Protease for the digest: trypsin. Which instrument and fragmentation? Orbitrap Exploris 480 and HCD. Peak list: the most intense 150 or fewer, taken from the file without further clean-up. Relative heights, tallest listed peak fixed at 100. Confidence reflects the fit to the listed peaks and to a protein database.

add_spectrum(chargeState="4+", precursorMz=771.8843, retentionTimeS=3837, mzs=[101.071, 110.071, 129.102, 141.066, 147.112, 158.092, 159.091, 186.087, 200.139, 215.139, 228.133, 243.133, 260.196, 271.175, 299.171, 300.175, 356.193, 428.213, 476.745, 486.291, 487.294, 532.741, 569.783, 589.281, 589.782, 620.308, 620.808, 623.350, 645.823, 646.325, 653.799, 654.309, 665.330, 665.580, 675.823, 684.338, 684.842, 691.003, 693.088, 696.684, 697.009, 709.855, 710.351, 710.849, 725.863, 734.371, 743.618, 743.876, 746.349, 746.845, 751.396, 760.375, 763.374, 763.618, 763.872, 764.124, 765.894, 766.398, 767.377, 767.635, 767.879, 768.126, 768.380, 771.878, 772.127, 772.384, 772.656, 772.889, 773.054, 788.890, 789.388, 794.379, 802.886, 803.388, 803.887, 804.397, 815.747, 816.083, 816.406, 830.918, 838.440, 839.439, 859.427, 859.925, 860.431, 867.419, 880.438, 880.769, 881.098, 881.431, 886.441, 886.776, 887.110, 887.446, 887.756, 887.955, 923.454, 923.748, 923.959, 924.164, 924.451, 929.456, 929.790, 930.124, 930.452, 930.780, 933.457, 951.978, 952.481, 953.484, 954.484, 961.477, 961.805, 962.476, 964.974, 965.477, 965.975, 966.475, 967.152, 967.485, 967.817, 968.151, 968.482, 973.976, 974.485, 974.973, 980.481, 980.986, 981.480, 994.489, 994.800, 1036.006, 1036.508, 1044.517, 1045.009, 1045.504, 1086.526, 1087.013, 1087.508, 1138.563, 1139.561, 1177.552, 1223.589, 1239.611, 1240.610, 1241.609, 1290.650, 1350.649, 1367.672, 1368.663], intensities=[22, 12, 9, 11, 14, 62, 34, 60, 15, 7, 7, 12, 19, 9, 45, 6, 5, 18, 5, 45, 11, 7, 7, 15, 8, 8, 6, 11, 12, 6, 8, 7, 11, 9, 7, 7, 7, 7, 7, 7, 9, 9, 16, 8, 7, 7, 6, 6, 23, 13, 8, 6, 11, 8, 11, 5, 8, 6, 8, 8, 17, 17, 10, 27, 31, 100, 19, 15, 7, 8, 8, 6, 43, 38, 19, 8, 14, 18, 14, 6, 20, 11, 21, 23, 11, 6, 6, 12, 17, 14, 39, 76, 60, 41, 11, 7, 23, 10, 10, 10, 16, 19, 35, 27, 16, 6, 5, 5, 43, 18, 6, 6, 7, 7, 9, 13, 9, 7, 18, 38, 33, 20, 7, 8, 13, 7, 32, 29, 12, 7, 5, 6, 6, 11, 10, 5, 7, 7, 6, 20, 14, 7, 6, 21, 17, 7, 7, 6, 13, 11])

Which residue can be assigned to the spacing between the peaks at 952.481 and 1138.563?
That is a gap of 186.082, so it matches tryptophan (W) (residue mass 186.079).

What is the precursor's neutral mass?
3083.508 Da, obtained as 4 × (m/z − 1.00728).

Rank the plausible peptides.
NALEPDHRVESEGGLIQTWNSQHPELK
Match probability: 0.99

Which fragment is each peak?
Q immonium = 101.071, H immonium = 110.071, y1-18 = 129.102, y1 = 147.112, a2 = 158.092, W immonium = 159.091, b2 = 186.087, internal LE-28 = 215.139, internal GGL = 228.133, internal LE = 243.133, y2 = 260.196, a3 = 271.175, b3 = 299.171, b3+i = 300.175, b4 = 428.213, y8^2 = 476.745, y4 = 486.291, y4+i = 487.294, y9^2 = 569.783, y10^2 = 620.308, y10^2+i = 620.808, y5 = 623.350, y11-17^2 = 675.823, y11^2 = 684.338, y11^2+i = 684.842, b14^2 = 746.349, b14^2+i = 746.845, parent-18^4 = 767.377, parent^4 = 771.878, parent^4+i = 772.127, parent^4+2i = 772.384, b15-17^2 = 794.379, b15^2 = 802.886, b15^2+i = 803.388, b15^2+2i = 803.887, y21^3 = 815.747, y21^3+i = 816.083, y7 = 838.440, y7+i = 839.439, b16^2 = 859.427, b16^2+i = 859.925, b16^2+2i = 860.431, y23^3 = 886.441, y23^3+i = 886.776, y23^3+2i = 887.110, y23^3+3i = 887.446, b17^2 = 923.454, b17^2+i = 923.959, y24^3 = 929.456, y24^3+i = 929.790, y24^3+2i = 930.124, y24^3+3i = 930.452, b8 = 933.457, y8 = 952.481, y8+i = 953.484, y8+2i = 954.484, b18-18^2 = 964.974, b18-18^2+i = 965.477, b18-18^2+2i = 965.975, b18-18^2+3i = 966.475, y25^3 = 967.152, y25^3+i = 967.485, y25^3+2i = 967.817, y25^3+3i = 968.151, b18^2 = 973.976, b18^2+i = 974.485, y9 = 1138.563, y9+i = 1139.561, y10 = 1239.611, y10+i = 1240.610, y10+2i = 1241.609, y11-17 = 1350.649, y11 = 1367.672

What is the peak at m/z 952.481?
m/z 952.481 corresponds to y8, i.e. the last 8 residues (NSQHPELK), charge 1+.